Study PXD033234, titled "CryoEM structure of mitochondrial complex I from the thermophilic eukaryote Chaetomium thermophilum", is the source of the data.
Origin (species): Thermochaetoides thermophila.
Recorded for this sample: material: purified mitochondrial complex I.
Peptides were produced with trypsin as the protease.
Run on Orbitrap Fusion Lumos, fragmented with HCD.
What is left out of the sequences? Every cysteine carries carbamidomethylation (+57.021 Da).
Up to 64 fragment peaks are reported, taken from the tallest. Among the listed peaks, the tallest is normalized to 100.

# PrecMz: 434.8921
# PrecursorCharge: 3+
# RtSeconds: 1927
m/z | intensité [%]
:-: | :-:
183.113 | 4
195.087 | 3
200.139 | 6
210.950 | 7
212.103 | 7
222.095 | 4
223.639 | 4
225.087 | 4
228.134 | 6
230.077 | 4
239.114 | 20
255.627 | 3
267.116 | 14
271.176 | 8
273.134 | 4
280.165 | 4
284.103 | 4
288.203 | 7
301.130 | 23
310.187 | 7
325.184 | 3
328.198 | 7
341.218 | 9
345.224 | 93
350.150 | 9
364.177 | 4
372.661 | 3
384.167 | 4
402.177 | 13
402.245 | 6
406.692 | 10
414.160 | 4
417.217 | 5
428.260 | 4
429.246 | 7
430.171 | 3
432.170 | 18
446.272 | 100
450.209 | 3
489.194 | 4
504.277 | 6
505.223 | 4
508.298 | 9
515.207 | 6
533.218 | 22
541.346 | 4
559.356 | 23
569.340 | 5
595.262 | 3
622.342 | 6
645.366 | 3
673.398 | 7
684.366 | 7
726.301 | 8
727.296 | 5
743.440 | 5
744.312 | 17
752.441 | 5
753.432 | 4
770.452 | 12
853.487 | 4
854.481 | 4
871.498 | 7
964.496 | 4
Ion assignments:
m/z 200.14: internal-NL-CO
m/z 212.10: internal-PN
m/z 223.64: y4++
m/z 228.13: internal-NL
m/z 239.11: internal-HT
m/z 267.12: b4++
m/z 271.18: y2-NH3
m/z 273.13: internal-YH-CO
m/z 288.20: y2
m/z 301.13: internal-YH
m/z 328.20: y3-NH3
m/z 345.22: y3
m/z 372.66: b6++
m/z 384.17: internal-YHT-H2O
m/z 402.18: internal-YHT
m/z 414.16: b3-H2O
m/z 428.26: y4-H2O
m/z 429.25: y4-NH3
m/z 432.17: b3
m/z 446.27: y4
m/z 450.21: internal-HTPN
m/z 505.22: a4
m/z 515.21: b4-H2O
m/z 533.22: b4
m/z 541.35: y5-H2O
m/z 559.36: y5
m/z 673.40: y6
m/z 726.30: b6-H2O
m/z 744.31: b6
m/z 752.44: y7-H2O
m/z 753.43: y7-NH3
m/z 770.45: y7
m/z 853.49: y8-H2O
m/z 854.48: y8-NH3
m/z 871.50: y8
Sequence: MYHTPNLTGLR
Probability: 99%
Mods: none
Monoisotopic mass: 1301.6550 Da
Precursor error: -0.4 ppm
Share of listed intensity explained: 76%
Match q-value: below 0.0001
Taxon: Chaetomium thermophilum